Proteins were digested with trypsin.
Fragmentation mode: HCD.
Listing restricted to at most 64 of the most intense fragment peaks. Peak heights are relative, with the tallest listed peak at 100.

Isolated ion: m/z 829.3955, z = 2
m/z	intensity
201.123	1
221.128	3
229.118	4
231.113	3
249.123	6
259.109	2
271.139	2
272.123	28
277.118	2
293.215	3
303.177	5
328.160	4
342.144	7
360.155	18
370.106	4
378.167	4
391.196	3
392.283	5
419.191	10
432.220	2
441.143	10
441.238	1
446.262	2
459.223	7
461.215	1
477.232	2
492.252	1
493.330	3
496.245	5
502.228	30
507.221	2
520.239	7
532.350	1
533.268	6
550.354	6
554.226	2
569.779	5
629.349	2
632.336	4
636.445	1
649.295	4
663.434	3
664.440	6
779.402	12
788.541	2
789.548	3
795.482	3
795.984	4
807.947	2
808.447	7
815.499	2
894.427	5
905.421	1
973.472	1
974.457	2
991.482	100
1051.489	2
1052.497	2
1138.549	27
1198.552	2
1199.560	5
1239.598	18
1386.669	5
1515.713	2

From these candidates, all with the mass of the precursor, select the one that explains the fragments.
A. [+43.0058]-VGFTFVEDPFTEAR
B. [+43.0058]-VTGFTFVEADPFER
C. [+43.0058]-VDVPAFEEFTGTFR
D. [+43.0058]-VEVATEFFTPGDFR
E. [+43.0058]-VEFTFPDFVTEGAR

(E)
The number of matched b and y ions is 1 for A, 1 for B, 1 for C, 3 for D and 16 for E.

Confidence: 0.99
Ion assignments: {"internal VT": 201.123, "internal FT-CO": 221.128, "internal FT-H2O": 231.113, "internal FT": 249.123, "internal EF-H2O": 259.109, "b2": 272.123, "internal EF": 277.118, "y3": 303.177, "internal FPD": 360.155, "internal EFT": 378.167, "a3": 391.196, "b3": 419.191, "y4": 432.220, "internal PDFV": 459.223, "internal FVTE": 477.232, "y9++": 496.245, "b4-H2O": 502.228, "internal FPDF": 507.221, "b4": 520.239, "y5": 533.268, "y10++": 569.779, "y6": 632.336, "b5-H2O": 649.295, "y7": 779.402, "y8": 894.427, "y9-H2O": 973.472, "y9-NH3": 974.457, "y9": 991.482, "y10": 1138.549, "y11": 1239.598, "y12": 1386.669, "y13": 1515.713}